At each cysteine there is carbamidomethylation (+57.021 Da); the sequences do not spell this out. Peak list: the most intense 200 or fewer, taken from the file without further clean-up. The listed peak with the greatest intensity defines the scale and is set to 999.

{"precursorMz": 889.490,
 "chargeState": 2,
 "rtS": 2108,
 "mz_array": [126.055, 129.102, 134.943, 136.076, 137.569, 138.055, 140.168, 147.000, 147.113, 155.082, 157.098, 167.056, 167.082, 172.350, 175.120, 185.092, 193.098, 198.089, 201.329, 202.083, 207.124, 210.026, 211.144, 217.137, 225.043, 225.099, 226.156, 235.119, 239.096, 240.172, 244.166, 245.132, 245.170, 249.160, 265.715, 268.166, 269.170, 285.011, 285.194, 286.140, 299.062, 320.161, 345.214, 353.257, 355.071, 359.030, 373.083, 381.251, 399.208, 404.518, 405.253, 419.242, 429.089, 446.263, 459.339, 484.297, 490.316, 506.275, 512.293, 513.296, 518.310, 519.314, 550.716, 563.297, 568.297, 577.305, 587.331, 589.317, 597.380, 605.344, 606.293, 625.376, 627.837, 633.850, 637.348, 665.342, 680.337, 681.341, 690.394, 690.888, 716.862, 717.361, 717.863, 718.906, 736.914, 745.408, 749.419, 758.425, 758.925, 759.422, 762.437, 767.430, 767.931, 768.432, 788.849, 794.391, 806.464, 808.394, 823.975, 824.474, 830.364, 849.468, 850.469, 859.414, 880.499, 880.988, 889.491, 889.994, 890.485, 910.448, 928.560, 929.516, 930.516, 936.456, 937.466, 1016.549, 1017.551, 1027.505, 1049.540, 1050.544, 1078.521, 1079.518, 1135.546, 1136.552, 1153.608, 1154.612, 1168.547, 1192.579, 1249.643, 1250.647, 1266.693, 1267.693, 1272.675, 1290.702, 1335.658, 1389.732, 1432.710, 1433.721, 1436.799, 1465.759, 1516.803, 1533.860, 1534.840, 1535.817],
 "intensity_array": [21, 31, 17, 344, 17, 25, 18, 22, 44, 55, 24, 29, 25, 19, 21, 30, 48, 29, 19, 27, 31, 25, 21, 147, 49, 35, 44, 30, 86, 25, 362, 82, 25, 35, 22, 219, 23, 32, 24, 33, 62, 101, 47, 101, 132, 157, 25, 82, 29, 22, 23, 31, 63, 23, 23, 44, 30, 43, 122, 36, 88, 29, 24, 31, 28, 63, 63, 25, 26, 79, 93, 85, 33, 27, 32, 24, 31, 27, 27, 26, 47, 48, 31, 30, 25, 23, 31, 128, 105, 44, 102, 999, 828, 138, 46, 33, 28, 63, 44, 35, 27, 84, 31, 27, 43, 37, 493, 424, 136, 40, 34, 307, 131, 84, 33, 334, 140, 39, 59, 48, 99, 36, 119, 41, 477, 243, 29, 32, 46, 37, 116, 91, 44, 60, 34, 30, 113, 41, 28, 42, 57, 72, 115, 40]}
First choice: MLPGLIHSPLICTTPK, probability 0.99
Modified residues: only the fixed ones; Monoisotopic mass: 1776.9630 Da; Intensity explained: 65%; From protein: Histone-lysine N-methyltransferase SETD5 (SETD5, Q9C0A6); Organism: Homo sapiens; Observed mass: 1776.965 Da; Cleavage: one end was not made by the enzyme; Stretches of unproven order: P9-I11
Explained peaks:
  147.113 y1
  244.166 y2
  345.214 y3
  446.263 y4
  606.293 y5
  929.516 y8
  1016.549 y9
  1153.608 y10
  577.305 y10^2
  1266.693 y11
  633.850 y11^2
  690.394 y12^2
  1436.799 y13
  718.906 y13^2
  1533.860 y14
  767.430 y14^2
  823.975 y15^2
  245.132 b2
  399.208 b4
  512.293 b5
  625.376 b6
  762.437 b7
  849.468 b8
  129.102 y1-H2O
  226.156 y2-H2O
  568.297 y10-H2O^2
  758.425 y14-H2O^2
  1516.803 b14-H2O
  217.137 a2
  484.297 a5
  597.380 a6
  889.491 precursor^2
  155.082 int PG
  157.098 int SP-CO
  167.082 int SP-H2O
  185.092 int SP
  211.144 int LP
  225.099 int HS
  268.166 int LPG
  381.251 int LPGL
  518.310 int PGLIH
  605.344 int PGLIHS
  245.170 y2 iso1
  269.170 int LPG iso1
  513.296 b5 iso1
  519.314 int PGLIH iso1
  758.925 y14-H2O^2 iso1
  759.422 y14-H2O^2 iso2
  767.931 y14^2 iso1
  768.432 y14^2 iso2
  824.474 y15^2 iso1
  850.469 b8 iso1
  889.994 precursor^2 iso1
  930.516 y8 iso1
  1017.551 y9 iso1
  1154.612 y10 iso1
  1267.693 y11 iso1

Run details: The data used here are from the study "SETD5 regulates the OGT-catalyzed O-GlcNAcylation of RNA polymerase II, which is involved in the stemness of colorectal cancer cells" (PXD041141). The sample derives from Homo sapiens. Sample details: strain: HEK293T; material: cells, anti-FLAG immunoprecipitate (SETD5 gel band); genotype: Flag-SETD5 and OGT overexpression; treatment: Thiamet-G (OGA inhibitor); extract: anti-FLAG immunoprecipitation, in-gel tryptic digest. Proteins were cut into peptides with trypsin. The spectra come from Orbitrap Fusion Lumos, and fragmentation was by HCD.